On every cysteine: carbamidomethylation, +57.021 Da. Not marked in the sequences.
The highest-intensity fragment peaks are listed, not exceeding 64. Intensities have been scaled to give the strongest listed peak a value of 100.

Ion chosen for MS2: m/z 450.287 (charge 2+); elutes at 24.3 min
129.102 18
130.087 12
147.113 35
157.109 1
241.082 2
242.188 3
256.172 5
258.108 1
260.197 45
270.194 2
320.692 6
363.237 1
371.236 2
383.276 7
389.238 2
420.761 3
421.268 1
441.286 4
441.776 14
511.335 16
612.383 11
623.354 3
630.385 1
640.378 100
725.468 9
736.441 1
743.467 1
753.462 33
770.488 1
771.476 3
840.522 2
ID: RLLQEIK [high]
Monoisotopic mass: 898.5600 Da; Matched intensity: 95%; Bond coverage: 6 of 6
Interpreted peaks:
129.102  y1-H2O
130.087  y1-NH3
147.113  y1
242.188  y2-H2O
256.172  b4 2+
258.108  int(QE)
260.197  y2
270.194  b2
320.692  b5 2+
383.276  b3
389.238  y3
441.286  parent-H2O 2+
441.776  parent-NH3 2+
511.335  b4
612.383  a5
623.354  b5-NH3
630.385  y5
640.378  b5
725.468  a6
736.441  b6-NH3
743.467  y6
753.462  b6

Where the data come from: Sample details: run type: standard. The peptide ions were fragmented by HCD. Material: synthetic peptides.